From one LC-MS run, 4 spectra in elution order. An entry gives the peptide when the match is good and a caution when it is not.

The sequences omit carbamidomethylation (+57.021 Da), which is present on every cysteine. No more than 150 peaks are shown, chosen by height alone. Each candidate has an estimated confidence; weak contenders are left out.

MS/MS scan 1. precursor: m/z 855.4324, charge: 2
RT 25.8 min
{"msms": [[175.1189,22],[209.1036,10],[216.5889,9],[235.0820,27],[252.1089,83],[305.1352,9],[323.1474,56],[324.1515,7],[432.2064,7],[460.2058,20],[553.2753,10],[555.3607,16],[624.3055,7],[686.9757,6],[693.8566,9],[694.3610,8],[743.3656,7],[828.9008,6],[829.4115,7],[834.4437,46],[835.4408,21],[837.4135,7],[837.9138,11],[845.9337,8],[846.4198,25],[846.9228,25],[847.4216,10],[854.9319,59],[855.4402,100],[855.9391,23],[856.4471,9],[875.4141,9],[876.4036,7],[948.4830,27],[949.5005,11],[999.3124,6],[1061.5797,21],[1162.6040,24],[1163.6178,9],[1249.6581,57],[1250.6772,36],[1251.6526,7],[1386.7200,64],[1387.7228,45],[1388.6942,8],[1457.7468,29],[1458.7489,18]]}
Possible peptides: no peptide assigned

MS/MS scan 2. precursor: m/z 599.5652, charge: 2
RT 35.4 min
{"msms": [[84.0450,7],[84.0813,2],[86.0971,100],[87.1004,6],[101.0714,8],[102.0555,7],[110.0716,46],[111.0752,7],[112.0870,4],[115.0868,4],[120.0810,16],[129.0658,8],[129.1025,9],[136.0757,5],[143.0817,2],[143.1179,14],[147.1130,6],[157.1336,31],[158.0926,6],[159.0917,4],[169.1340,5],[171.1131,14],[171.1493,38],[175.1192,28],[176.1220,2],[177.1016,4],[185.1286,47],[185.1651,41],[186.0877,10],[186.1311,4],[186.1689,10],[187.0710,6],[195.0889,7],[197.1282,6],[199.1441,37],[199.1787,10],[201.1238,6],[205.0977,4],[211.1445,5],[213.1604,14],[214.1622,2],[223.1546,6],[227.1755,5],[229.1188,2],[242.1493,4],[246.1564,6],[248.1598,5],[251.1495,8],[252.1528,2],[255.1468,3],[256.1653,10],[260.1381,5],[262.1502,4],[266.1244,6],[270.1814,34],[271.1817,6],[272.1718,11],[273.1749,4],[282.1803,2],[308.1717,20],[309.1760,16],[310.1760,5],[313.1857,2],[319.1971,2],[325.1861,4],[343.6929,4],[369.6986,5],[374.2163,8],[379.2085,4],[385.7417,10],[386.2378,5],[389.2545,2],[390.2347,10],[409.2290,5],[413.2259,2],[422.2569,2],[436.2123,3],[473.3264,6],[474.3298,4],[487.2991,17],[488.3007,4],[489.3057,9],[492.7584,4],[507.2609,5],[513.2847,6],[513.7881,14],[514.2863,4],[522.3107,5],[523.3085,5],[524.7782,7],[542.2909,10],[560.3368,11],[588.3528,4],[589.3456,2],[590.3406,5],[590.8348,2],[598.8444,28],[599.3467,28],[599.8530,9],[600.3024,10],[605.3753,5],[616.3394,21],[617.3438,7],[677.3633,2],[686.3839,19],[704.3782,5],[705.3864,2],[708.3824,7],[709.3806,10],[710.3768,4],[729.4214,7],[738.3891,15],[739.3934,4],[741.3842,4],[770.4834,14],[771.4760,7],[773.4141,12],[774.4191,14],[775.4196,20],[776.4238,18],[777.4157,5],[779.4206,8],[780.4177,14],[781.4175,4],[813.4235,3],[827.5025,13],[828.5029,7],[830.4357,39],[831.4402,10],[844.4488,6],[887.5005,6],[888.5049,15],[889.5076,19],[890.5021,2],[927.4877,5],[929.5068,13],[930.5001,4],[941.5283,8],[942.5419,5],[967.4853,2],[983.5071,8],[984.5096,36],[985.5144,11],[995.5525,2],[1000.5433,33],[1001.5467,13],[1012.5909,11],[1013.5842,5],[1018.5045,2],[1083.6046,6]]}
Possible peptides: no reliable match
Some peaks fit a peptide that may have been co-isolated: IAANGPLAVAATK, charge 2, m/z 598.85; its peaks: y1 at 147.11; b2 at 185.13; y2 at 248.16; b3 at 256.17; y3 at 319.20; y4 at 390.23; y5 at 489.31; y6 at 560.34; y9 at 827.50

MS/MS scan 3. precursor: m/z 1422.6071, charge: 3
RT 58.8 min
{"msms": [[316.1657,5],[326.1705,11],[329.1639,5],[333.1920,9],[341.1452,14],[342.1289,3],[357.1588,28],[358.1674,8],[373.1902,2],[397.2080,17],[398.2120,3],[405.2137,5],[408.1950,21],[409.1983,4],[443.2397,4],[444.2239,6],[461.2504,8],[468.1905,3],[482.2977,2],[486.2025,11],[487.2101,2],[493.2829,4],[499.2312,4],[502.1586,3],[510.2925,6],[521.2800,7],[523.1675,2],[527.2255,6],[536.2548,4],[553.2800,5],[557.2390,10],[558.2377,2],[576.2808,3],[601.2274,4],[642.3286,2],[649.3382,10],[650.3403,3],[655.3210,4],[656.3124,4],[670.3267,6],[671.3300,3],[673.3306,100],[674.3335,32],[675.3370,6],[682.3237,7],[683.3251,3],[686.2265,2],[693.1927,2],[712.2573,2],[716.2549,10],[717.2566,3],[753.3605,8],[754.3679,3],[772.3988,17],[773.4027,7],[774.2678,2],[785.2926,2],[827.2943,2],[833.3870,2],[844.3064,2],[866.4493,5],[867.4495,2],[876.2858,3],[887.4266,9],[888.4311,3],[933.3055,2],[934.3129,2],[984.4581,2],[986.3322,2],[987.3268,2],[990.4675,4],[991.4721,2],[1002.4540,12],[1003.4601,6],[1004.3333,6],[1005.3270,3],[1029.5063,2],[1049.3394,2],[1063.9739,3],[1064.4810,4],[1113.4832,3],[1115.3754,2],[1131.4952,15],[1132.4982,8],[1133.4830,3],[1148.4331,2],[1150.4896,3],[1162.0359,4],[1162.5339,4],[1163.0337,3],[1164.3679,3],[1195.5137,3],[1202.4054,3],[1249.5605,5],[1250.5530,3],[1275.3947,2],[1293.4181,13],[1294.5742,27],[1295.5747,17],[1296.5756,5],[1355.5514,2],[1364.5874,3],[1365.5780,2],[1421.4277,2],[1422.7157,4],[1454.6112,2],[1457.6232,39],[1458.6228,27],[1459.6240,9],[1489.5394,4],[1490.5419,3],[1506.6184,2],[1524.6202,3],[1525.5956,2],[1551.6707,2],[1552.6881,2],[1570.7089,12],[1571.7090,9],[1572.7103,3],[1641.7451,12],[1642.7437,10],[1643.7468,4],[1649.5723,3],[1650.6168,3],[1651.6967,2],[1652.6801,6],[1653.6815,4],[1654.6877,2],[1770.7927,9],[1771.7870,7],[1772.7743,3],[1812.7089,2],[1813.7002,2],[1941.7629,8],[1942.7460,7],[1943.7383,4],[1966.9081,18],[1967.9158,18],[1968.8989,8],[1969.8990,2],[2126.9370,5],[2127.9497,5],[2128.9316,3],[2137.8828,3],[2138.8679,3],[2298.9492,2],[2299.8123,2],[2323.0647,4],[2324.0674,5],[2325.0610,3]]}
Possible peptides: no confident match

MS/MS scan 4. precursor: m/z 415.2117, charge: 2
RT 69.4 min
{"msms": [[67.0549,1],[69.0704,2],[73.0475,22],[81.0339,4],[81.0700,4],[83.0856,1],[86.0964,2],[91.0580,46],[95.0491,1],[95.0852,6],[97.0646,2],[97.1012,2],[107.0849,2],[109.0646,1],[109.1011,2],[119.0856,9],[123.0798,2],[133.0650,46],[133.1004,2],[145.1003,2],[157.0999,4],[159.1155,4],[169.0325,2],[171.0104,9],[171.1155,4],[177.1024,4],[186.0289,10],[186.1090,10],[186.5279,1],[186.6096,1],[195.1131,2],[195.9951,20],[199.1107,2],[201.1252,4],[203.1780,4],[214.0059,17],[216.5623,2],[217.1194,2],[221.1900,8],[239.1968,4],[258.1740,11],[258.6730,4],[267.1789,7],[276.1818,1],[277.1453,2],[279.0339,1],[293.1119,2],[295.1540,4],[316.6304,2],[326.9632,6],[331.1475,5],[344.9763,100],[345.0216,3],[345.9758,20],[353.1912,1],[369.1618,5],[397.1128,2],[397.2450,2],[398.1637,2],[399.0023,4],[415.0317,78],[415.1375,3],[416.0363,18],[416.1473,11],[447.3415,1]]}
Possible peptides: none found

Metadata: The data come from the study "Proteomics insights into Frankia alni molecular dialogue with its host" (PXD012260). Organism of origin: Frankia alni ACN14a. The sample: strain: ACN14a. Protease: trypsin. What were the spectra measured on? Q Exactive.